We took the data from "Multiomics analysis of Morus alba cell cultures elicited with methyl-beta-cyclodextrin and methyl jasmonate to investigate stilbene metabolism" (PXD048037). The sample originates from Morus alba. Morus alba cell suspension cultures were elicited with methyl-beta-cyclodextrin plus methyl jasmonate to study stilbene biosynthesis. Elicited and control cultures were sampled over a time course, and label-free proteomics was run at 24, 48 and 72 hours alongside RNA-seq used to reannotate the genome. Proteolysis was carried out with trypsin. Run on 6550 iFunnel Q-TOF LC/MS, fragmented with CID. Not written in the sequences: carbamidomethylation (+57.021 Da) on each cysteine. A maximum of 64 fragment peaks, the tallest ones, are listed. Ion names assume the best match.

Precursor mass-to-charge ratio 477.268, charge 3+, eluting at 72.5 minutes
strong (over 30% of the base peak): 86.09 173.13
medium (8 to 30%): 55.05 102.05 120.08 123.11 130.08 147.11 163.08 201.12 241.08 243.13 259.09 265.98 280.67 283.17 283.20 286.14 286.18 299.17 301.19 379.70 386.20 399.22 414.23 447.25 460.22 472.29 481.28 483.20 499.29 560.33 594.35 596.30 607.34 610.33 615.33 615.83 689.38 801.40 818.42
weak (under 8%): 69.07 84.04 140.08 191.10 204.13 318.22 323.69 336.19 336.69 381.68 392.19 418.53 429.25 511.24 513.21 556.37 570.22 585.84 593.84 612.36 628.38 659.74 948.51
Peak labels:
- y1, 147.11
- y3, 447.25
- y4, 560.33
- y4²⁺, 280.67
- y5, 689.38
- y6, 818.42
- y10²⁺, 615.33
- b2, 201.12
- b4, 386.20
- b5, 499.29
- b6, 612.36
- y1-NH3, 130.08
- y3-H2O, 429.25
- y5-H2O²⁺, 336.19
- y6-NH3, 801.40
- b5-H2O, 481.28
- b6-H2O, 594.35
- a2, 173.13
- a3, 301.19
- internal-IE, 243.13
- internal-QGL, 299.17
- internal-LEK(carb), 414.23
- imm(L/I), 86.09
- imm(E), 102.05
Plausible peptides:
#1 TVQGLIEELEK(carb)K	90%
Mods: carbamylation on K11
Calculated mass: 1428.7824 Da
Share of listed intensity explained: 55%
Protein match: RuBisCO large subunit-binding protein subunit alpha (L484_007494, W9SAI5)
Order not shown by the fragments: T1-V2, Q3-G4, E10-K11